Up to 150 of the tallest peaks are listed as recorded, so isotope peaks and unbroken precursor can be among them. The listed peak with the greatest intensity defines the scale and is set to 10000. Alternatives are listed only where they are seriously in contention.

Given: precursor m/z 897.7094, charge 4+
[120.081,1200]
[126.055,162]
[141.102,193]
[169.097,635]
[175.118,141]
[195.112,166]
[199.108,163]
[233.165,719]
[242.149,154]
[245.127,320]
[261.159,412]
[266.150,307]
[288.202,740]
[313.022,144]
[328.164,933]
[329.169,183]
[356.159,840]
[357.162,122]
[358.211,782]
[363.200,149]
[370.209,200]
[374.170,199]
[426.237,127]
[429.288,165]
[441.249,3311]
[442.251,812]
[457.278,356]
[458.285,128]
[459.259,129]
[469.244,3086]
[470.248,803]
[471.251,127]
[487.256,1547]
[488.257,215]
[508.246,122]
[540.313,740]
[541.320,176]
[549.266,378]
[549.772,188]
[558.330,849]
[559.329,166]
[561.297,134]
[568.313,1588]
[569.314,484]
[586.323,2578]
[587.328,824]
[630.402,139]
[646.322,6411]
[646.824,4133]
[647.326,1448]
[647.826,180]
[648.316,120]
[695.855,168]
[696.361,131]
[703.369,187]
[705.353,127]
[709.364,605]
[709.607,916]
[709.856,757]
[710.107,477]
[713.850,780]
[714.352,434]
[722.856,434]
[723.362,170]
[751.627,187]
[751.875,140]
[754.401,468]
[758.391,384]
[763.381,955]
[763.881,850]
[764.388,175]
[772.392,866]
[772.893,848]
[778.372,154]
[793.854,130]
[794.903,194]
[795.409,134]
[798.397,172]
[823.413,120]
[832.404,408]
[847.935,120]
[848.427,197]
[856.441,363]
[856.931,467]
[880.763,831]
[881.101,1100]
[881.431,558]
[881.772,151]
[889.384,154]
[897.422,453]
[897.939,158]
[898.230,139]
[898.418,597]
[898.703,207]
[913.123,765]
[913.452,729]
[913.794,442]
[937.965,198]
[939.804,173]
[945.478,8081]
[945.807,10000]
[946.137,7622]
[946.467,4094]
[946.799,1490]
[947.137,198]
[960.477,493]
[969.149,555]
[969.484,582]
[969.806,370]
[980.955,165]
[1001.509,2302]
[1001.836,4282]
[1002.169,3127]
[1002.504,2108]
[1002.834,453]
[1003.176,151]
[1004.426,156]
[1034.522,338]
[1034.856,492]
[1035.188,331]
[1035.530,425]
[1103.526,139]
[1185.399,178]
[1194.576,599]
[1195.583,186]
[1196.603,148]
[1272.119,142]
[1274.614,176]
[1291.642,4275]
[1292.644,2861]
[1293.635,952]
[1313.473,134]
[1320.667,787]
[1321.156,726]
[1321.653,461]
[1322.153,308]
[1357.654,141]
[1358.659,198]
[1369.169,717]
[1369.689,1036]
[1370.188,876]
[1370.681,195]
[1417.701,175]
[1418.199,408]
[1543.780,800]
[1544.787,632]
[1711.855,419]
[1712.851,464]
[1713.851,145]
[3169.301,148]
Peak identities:
175.118  y1
288.202  y2
561.297  y5
703.369  y7
832.404  y8
960.477  y9
549.266  y10^2
1194.576  y11
1291.642  y12
646.322  y12^2
695.855  y13^2
794.903  y15^2
823.413  y16^2
980.955  y21^2
778.372  y24^3
1272.119  y26^2
848.427  y26^3
1320.667  y27^2
880.763  y27^3
1369.169  y28^2
913.123  y28^3
1417.701  y29^2
945.478  y29^3
969.149  y30^3
1001.509  y31^3
1034.522  y32^3
374.170  b3
487.256  b4
586.323  b5
754.401  b7
1274.614  y12-NH3
356.159  b3-H2O
469.244  b4-H2O
568.313  b5-H2O
1369.689  b28-H2O^2
199.108  a2
459.259  a4
558.330  a5
1196.603  parent^3
141.102  PA-CO internal
169.097  PA internal
195.112  PP internal
233.165  FL-CO internal
245.127  PF internal
261.159  FL internal
266.150  PAP internal
358.211  PFL internal
363.200  PAPP internal
457.278  PFLV internal
120.081  immonium F
357.162  b3-H2O isotope
458.285  PFLV internal isotope
470.248  b4-H2O isotope
471.251  b4-H2O 2nd isotope
488.257  b4 isotope
549.772  y10^2 isotope
559.329  a5 isotope
569.314  b5-H2O isotope
587.328  b5 isotope
646.824  y12^2 isotope
647.326  y12^2 2nd isotope
647.826  y12^2 3rd isotope
696.361  y13^2 isotope
795.409  y15^2 isotope
881.101  y27^3 isotope
881.431  y27^3 2nd isotope
881.772  y27^3 3rd isotope
913.452  y28^3 isotope
913.794  y28^3 2nd isotope
945.807  y29^3 isotope
946.137  y29^3 2nd isotope
946.467  y29^3 3rd isotope
969.484  y30^3 isotope
1001.836  y31^3 isotope
1002.169  y31^3 2nd isotope
1002.504  y31^3 3rd isotope
1034.856  y32^3 isotope
1035.188  y32^3 2nd isotope
1035.530  y32^3 3rd isotope
1195.583  y11 isotope
1292.644  y12 isotope
1370.188  b28-H2O^2 isotope
1370.681  b28-H2O^2 2nd isotope
1418.199  y29^2 isotope
Best hit: EPFLVPAPPPPLKDESGGGGGPTVPPHQEAASGELR
Match confidence: secure
Could also be: n/a
Error: +0.8 ppm; Organism: Homo sapiens; Order not shown by the fragments: E1-F3, P11-L12, K13-E15, S16-G20, P22-T23, S32-E34

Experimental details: Sample origin: Homo sapiens. Digestion of the proteins employed trypsin. Peptides were fragmented with HCD.